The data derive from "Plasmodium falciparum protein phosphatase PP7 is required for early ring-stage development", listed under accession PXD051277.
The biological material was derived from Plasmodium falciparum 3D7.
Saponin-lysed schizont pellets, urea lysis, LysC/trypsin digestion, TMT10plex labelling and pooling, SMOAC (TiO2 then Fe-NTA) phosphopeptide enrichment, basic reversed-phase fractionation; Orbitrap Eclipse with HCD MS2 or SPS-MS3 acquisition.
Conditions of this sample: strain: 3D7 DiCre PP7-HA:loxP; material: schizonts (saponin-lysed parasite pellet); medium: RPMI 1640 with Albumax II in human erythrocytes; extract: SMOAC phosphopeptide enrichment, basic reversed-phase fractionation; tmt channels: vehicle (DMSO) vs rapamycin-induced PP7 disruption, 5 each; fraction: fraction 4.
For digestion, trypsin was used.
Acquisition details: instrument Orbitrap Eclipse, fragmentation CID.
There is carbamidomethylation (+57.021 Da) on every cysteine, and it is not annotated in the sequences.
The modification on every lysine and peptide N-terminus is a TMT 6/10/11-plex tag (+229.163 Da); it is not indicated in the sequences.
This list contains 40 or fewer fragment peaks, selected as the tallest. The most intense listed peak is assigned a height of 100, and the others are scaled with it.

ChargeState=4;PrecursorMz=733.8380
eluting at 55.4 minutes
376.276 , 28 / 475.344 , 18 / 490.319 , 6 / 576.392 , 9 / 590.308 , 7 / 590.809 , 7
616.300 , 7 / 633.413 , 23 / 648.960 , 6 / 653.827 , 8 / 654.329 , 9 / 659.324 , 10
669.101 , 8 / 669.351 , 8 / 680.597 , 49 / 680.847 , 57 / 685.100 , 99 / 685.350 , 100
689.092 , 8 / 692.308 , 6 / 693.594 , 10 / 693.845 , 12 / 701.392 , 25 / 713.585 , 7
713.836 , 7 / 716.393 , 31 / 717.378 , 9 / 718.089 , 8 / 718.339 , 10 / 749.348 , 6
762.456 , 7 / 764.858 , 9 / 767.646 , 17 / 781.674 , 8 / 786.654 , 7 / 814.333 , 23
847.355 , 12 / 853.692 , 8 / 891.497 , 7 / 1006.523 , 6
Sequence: SM[Oxidation]NEKDS[Phospho]S[Phospho]IHYDEEGTVK [75%]; alternatively S[Phospho]M[Oxidation]NEKDS[Phospho]SIHYDEEGTVK [15%]; alternatively S[Phospho]M[Oxidation]NEKDSS[Phospho]IHYDEEGTVK [10%]
Protein match: Uncharacterized protein (PF3D7_1237900, Q8I544)
Taxon: Plasmodium falciparum
Measured neutral mass: 2931.323 Da
Peak identities, taking the likeliest candidate: 376.276 = y1, 475.344 = y2, 576.392 = y3, 633.413 = y4, 762.456 = y5, 891.497 = y6, 1006.523 = y7, 653.827 = y9²⁺, 590.308 = b6²⁺, 764.858 = b9-H3PO4²⁺, 590.809 = b6²⁺ isotope, 654.329 = y9²⁺ isotope